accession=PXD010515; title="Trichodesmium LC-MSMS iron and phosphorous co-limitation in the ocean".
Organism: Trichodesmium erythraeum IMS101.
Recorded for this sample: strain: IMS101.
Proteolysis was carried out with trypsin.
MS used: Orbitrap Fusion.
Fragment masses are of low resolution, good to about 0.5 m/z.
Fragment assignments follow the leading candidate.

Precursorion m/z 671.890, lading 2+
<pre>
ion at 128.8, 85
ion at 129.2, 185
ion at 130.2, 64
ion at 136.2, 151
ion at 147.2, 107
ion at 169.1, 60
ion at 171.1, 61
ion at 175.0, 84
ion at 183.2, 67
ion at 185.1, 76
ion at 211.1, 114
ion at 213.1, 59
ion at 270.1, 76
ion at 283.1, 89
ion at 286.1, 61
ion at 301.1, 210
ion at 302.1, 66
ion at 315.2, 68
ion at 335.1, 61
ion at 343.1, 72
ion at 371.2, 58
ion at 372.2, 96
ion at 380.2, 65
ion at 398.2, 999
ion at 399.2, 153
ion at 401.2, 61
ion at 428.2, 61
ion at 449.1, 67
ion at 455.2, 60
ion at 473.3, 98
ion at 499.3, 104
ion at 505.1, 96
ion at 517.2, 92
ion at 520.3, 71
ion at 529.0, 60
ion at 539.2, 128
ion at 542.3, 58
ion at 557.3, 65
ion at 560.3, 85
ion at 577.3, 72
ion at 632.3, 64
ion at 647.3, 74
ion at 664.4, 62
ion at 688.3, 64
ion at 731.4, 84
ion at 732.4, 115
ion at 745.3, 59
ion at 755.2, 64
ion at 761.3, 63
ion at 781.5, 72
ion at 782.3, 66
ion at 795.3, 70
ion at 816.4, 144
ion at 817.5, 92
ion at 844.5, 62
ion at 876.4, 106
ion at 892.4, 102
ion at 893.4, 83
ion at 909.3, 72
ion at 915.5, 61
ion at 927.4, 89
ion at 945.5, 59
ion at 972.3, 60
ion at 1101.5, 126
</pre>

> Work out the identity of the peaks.
147.2 is y1 +K, 301.1 is y3 +PG, 398.2 is y4 +P, 499.3 is y5 +T, 816.4 is y8 +GFL, 915.5 is y9 +V, 1101.5 is y11 +EG, 371.2 is b3 +KLE, 428.2 is b4 +G, 731.4 is b7 +VGF, 844.5 is b8 +L, 945.5 is b9 +T, 473.3 is b9 2+, 283.1 is y3-H2O, 927.4 is b9-H2O, 399.2 is y4 isotope, 817.5 is y8 isotope

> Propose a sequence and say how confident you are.
KLEGVGFLTPPGK
ID confidence: confident, 99%
Other candidates: n/a

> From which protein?
Substrate-binding region of ABC-type glycine betaine transport system (Tery_1458, Q115S6), residues 107 to 119.

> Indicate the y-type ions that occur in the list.
y1, y3, y4, y5, y8, y9 and y11.

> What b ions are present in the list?
b3, b4, b7, b8 and b9.

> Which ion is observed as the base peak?
m/z 398.2 is identified as y4, representing the last 4 residues (PPGK), charge 1+.